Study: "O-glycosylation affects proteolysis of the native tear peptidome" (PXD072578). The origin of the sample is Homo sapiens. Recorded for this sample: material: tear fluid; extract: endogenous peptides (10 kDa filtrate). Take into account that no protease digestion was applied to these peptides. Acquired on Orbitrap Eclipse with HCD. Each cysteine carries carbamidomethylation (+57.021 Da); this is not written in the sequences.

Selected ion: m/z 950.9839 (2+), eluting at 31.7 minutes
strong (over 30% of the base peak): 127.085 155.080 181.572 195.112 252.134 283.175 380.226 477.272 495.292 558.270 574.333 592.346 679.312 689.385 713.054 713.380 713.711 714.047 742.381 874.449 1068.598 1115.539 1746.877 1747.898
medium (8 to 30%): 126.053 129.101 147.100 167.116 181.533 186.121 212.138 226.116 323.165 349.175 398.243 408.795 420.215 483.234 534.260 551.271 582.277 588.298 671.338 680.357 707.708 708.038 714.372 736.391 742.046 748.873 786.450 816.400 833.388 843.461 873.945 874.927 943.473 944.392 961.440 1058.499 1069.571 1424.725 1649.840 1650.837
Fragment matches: y4 398.24, y5 495.29, y6 592.35, y7 689.39, y8 786.45, y9 843.46, y11 1068.60, y15 1424.73, y17 1649.84, y18 1746.88, y18(2+) 873.95, b2 155.08, b3 252.13, b6 534.26, b9 833.39, b11 1058.50, b12 1115.54, y3-H2O 283.18, y4-H2O 380.23, a2 127.09, internal PPPPGK 574.33, y18(2+) isotope 874.45, y17 isotope 1650.84
Best match: GPPPQGGNQPQGPPPPPGKP (firm, 99%)
Calculated monoisotopic mass: 1899.9591 Da
Mass error: -3.1 ppm
Cleavages seen: 11 of 19
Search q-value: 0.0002
Measured neutral mass: 1899.953 Da
Residues the ladder does not order: G1-P2, P4-Q5, G7-Q9, P10-Q11, P17-P20